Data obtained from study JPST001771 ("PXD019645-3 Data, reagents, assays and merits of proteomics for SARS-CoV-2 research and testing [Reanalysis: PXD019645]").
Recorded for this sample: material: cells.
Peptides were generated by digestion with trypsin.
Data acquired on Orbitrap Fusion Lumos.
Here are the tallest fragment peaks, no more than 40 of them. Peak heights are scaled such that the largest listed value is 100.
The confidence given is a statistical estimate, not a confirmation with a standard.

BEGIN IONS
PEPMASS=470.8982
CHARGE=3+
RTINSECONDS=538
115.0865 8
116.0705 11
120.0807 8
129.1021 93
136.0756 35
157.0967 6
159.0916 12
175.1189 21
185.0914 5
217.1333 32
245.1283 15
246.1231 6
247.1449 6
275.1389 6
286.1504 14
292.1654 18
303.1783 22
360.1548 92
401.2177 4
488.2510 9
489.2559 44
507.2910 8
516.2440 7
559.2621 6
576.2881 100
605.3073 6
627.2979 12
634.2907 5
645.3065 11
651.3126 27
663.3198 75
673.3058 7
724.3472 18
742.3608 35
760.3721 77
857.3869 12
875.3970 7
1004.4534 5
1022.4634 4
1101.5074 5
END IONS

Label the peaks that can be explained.
- 120.0807: immonium F
- 136.0756: immonium Y
- 157.0967: internal PS-CO
- 159.0916: immonium W
- 175.1189: y1
- 185.0914: internal PS
- 245.1283: y3²⁺
- 275.1389: b2-NH3
- 286.1504: y2-NH3
- 292.1654: b2
- 303.1783: y2
- 360.1548: internal PFD
- 488.2510: internal KPFD
- 489.2559: y3
- 559.2621: y4-NH3
- 576.2881: y4
- 634.2907: b5-NH3
- 645.3065: y5-H2O
- 651.3126: b5
- 663.3198: y5
- 742.3608: y6-H2O
- 760.3721: y6
- 857.3869: y7-H2O
- 875.3970: y7
- 1004.4534: y8-H2O
- 1022.4634: y8
- 1101.5074: y9-H2O

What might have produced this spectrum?
1. YKPFDPSSWQR (confidence 95%)

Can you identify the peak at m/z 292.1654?
m/z 292.1654 corresponds to b2, i.e. the first 2 residues (YK), charge 1+.

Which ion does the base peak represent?
The peak at m/z 576.2881 belongs to y4, i.e. the last 4 residues (SWQR), charge 1+.

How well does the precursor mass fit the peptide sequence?
Taking 470.8982 as the calculated m/z, the error equals 0.0 ppm.